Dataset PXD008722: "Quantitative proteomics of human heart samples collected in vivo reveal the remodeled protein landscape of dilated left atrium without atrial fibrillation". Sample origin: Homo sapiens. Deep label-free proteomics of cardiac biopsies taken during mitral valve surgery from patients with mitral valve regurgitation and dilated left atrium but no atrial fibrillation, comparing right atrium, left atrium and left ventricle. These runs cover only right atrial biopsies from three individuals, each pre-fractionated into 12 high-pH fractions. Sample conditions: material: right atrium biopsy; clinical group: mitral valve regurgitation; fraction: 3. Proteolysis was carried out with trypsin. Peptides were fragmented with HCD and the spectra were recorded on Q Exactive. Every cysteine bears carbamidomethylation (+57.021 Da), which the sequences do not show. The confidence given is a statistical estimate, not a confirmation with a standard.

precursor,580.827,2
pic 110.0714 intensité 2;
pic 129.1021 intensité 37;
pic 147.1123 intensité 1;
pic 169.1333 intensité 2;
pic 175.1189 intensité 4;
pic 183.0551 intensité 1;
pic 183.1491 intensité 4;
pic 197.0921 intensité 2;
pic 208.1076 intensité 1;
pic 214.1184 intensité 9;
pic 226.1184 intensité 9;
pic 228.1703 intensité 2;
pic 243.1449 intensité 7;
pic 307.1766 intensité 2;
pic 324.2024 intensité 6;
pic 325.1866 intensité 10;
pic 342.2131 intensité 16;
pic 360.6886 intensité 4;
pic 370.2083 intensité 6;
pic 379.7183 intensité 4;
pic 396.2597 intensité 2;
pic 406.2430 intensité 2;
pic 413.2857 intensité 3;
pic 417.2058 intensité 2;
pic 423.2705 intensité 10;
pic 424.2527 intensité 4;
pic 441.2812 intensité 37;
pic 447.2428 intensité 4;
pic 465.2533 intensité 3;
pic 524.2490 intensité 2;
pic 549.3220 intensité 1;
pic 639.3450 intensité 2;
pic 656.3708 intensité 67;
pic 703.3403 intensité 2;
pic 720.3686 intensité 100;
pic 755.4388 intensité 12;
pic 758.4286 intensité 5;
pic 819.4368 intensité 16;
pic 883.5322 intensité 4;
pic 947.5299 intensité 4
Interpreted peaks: 175.12 -> y1 | 197.09 -> b2-NH3 | 214.12 -> b2 | 228.17 -> int. KV | 243.14 -> int. NK | 324.20 -> b3-H2O | 325.19 -> b3-NH3 | 342.21 -> b3 | 360.69 -> y6^2+ | 413.29 -> a4 | 423.27 -> b4-H2O | 424.25 -> b4-NH3 | 441.28 -> b4 | 524.25 -> y4 | 656.37 -> y6-CH4SO | 703.34 -> y6-NH3 | 720.37 -> y6 | 755.44 -> y7-CH4SO | 819.44 -> y7 | 883.53 -> y8-CH4SO | 947.53 -> y8
First choice: VNKVPVTM[Oxidation]TR
Estimated probability: 0.99
Competing matches: none
Modifications: oxidation on M8 | Chemical formula: C49H89N15O15S | Calculated mass: 1159.6383 Da | From protein: Titin (TTN, Q8WZ42) | Position in protein: 30908-30917 | Species: Homo sapiens | Stretches of unproven order: V1-N2, P5-V6, T7-T9